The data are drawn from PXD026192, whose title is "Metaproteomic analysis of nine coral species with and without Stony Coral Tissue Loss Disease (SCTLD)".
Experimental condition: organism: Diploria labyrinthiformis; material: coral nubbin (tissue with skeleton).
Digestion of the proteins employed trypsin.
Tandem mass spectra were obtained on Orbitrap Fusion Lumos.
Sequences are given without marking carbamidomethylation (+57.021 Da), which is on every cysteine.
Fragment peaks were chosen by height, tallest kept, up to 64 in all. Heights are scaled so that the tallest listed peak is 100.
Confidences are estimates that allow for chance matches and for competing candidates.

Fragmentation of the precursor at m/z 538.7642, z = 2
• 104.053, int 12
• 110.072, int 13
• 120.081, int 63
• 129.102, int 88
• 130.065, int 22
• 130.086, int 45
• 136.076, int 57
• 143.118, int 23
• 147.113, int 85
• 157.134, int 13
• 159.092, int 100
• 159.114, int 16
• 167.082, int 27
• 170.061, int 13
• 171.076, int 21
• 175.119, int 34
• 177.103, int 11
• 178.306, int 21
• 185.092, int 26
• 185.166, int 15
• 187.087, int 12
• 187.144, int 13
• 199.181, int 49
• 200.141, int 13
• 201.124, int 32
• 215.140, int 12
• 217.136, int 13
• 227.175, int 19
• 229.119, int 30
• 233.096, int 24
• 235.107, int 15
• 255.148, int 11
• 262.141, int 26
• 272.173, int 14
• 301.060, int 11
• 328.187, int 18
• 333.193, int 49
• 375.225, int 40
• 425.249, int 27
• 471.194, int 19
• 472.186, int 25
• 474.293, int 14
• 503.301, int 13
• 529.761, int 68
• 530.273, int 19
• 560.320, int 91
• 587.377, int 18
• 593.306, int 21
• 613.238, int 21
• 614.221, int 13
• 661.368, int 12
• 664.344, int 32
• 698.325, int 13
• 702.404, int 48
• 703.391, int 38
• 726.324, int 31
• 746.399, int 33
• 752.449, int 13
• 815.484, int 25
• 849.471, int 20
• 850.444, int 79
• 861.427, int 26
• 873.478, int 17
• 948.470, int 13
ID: QSDWGGLWK, probability 99%
Modifications: none
Elemental formula: C50H69N13O14
Error: +4.8 ppm
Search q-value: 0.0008
Order taken from the database: Q1-S2, G6-L7
Fragment assignments:
159.092 imm W
560.320 y5
129.102 y1-H2O
147.113 y1
529.761 p-H2O(2+)
333.193 y2
130.086 y1-NH3
746.399 y6
726.324 b7-H2O
861.427 y7
613.238 b6-H2O
503.301 y4
614.221 b6-NH3